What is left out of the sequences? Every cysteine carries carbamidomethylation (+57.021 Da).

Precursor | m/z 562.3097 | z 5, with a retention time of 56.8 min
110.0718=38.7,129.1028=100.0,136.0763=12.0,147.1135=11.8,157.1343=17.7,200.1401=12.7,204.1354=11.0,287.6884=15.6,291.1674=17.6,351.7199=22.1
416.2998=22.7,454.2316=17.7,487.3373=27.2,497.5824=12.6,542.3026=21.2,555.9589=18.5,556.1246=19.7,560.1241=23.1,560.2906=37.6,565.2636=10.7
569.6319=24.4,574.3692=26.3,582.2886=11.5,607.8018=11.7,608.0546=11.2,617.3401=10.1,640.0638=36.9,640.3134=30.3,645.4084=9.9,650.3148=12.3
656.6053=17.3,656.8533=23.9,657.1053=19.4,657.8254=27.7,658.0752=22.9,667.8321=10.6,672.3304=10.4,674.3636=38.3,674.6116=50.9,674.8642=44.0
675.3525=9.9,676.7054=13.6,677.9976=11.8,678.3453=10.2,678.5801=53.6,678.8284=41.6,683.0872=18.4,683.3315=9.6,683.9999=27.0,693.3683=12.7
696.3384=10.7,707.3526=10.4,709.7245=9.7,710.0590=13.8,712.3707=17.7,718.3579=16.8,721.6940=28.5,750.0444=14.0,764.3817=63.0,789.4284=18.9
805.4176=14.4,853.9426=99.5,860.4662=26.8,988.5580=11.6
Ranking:
1. LAERFLTAAKPADDSVRVSVVQYSGK, probable
Modified residues: none; Formula: C124H203N35O39; Calculated mass: 2806.4977 Da; Precursor mass error: +5.1 ppm; Intensity explained: 27%; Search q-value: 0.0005; Source protein: Collagen alpha-1(VI) chain (LOC110091157, A0A6J0VGY4); Protein positions: 848-873; Taxon: Pogona vitticeps; Neutral mass: 2806.512 Da; Residues the ladder does not order: L1-F5, T7-K10, A12-S19
Peak identities:
129.1028 → y1-H2O
136.0763 → immonium Y
147.1135 → y1
157.1343 → a2
204.1354 → y2
291.1674 → y3
454.2316 → y4
565.2636 → y5-NH3
569.6319 → y16^3
582.2886 → y5
617.3401 → b5
676.7054 → b19^3
693.3683 → y20^3
709.7245 → b20^3
710.0590 → b20^3 iso1
805.4176 → y15^2
853.9426 → y16^2

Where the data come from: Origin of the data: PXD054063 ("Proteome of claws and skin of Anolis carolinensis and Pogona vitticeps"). Organisms in this study: Anolis carolinensis and Pogona vitticeps. Sample details: material: back skin. Protease: trypsin. Mass spectrometer Orbitrap Exploris 480, fragmentation HCD.